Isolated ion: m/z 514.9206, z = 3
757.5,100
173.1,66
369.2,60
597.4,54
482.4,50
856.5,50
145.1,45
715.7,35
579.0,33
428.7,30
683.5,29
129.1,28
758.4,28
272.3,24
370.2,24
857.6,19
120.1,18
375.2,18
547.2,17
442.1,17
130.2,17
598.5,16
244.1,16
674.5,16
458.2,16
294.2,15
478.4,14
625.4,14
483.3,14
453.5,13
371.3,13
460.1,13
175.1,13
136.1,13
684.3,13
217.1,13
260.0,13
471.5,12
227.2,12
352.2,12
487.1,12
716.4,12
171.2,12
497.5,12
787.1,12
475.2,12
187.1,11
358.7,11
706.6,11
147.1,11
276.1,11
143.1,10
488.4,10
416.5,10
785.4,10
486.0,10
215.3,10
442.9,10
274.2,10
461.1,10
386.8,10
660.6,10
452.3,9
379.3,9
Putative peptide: IGSEVSGKFDASAM[+15.9949]K
Estimated probability: 99%
Mods: oxidation on M14 | Molecular formula: C65H107N17O24S | Theoretical neutral mass: 1541.7396 Da | Mass error: +0.3 ppm | Matched intensity: 22% | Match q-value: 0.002 | Order not shown by the fragments: S3-E4, V5-S6, G7-K8, D10-A11, S12-A13
Marked peaks:
147.1 y1
294.2 y2
452.3 y4
785.4 y7
486.0 y9^2
579.0 y11^2
715.7 y14^2
171.2 b2
453.5 b9^2
625.4 b13^2
129.1 y1-H2O
369.2 b4-H2O
143.1 a2
120.1 Imm-F

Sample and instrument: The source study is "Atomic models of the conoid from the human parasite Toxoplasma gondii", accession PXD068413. The material is from Toxoplasma gondii. Proteins were subjected to digestion with trypsin. Instrument for these spectra: Orbitrap Eclipse. Fragment masses are of low resolution, good to about 0.5 m/z.